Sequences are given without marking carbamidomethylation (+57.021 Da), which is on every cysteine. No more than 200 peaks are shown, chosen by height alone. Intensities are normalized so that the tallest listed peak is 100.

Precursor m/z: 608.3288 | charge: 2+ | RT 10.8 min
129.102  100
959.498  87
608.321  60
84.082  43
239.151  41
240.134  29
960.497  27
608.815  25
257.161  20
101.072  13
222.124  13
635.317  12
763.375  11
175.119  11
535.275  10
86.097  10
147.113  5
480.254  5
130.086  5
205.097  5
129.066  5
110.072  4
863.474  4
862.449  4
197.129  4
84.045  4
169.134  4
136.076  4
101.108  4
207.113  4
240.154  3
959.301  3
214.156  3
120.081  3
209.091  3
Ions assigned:
y1 147.113
y5 635.317
y6 763.375
y7 862.449
y8 959.498
y8²⁺ 480.254
b2 257.161
b9²⁺ 535.275
y1-H2O 129.102
y1-NH3 130.086
b2-H2O 239.151
b2-NH3 240.134
a1 101.108
int PV-CO 169.134
int PV 197.129
immonium Q-NH3 84.045
immonium K-NH3 84.082
immonium L/I 86.097
immonium Q 101.072
b2-H2O 13C 240.154
y8 13C 960.497
Candidates:
  KQPVQTCNLK - 99%
Elemental formula: C51H90N16O16S | Monoisotopic mass: 1214.6441 Da | Share of listed intensity explained: 75% | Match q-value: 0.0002 | Protein match: GAF domain-containing protein (MXAN_3134, Q1D7N6) | Organism: Myxococcus xanthus | Neutral mass: 1214.643 Da | Order taken from the database: K1-Q2, T6-L9

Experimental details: In terms of species, the sample is from Myxococcus xanthus DK 1622. Recorded for this sample: strain: DK1622 derivative. Cleaved with trypsin. Measurements were performed with Q Exactive as the instrument.